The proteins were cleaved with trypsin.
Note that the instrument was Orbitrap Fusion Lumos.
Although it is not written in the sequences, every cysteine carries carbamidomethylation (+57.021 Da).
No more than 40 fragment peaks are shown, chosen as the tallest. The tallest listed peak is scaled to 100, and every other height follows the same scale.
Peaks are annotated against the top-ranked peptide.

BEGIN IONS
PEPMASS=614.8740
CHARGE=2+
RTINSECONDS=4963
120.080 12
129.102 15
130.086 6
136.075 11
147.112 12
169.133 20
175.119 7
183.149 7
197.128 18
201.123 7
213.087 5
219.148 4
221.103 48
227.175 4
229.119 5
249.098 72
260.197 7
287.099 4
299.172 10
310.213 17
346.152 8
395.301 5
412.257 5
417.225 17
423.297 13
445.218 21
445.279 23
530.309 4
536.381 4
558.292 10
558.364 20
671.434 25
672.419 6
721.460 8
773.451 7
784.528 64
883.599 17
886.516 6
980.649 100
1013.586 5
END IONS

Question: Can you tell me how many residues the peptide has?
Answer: Its length is 11 residues.

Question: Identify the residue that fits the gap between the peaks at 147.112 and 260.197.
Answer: They sit 113.085 apart, and that matches leucine or isoleucine (L/I) (residue mass 113.084).

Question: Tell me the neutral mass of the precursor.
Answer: First m/z − 1.00728, then × 2: 1227.733 Da.

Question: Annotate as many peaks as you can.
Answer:
147.112 → y1 +K
260.197 → y2 +L
445.279 → y4 +GQ
558.364 → y5 +I
784.528 → y7 +LI
883.599 → y8 +V
980.649 → y9 +P
249.098 → b2 +(-17.03)-QH
346.152 → b3 +P
445.218 → b4 +V
129.102 → y1-H2O
130.086 → y1-NH3
221.103 → a2
417.225 → a4
169.133 → internal PV-CO
197.128 → internal PV
227.175 → internal LI
299.172 → internal IGQ
310.213 → internal PVL
412.257 → internal IIGQ
423.297 → internal PVLI
536.381 → internal PVLII

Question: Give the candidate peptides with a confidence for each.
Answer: (-17.03)-QHPVLIIGQLK, confident, 99%